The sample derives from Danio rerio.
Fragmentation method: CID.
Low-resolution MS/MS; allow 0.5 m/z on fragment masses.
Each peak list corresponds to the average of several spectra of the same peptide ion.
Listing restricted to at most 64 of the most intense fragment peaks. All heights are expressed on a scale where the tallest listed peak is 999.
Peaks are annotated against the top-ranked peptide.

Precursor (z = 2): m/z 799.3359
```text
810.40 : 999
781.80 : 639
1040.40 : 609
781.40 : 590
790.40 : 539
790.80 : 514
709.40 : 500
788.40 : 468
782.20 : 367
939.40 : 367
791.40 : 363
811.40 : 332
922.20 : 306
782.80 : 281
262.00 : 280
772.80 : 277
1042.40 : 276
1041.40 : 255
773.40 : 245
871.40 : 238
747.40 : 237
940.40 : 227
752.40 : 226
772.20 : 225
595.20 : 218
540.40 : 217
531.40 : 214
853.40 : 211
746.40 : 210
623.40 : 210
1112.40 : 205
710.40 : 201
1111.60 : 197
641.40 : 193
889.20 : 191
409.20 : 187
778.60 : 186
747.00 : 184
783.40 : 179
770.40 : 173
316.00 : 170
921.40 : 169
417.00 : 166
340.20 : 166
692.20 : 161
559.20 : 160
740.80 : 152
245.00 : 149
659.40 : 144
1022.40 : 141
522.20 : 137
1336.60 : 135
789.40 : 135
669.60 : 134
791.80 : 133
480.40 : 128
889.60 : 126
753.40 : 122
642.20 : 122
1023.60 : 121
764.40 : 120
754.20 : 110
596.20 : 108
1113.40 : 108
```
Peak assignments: 262.00 = y2, 409.20 = y3, 480.40 = y4, 595.20 = y5, 709.40 = y6, 810.40 = y7, 939.40 = y8, 1040.40 = y9, 1111.60 = y10, 659.40 = b6, 788.40 = b7, 889.20 = b8, 1336.60 = b12, 692.20 = y6-NH3, 921.40 = y8-H2O, 1022.40 = y9-H2O, 340.20 = b3-H2O, 641.40 = b6-H2O, 770.40 = b7-H2O, 871.40 = b8-H2O, 790.40 = p-H2O++, 596.20 = y5 iso1, 710.40 = y6 iso1, 789.40 = b7 iso1, 811.40 = y7 iso1, 940.40 = y8 iso1, 1041.40 = y9 iso1
Proposed peptide: ELDEATETNDAM[+15.9949]SR - very high, 99%
Modified residues: oxidation on M12 | Molecular formula: C61H100N18O30S | Stretches of unproven order: E1-E4, S13-R14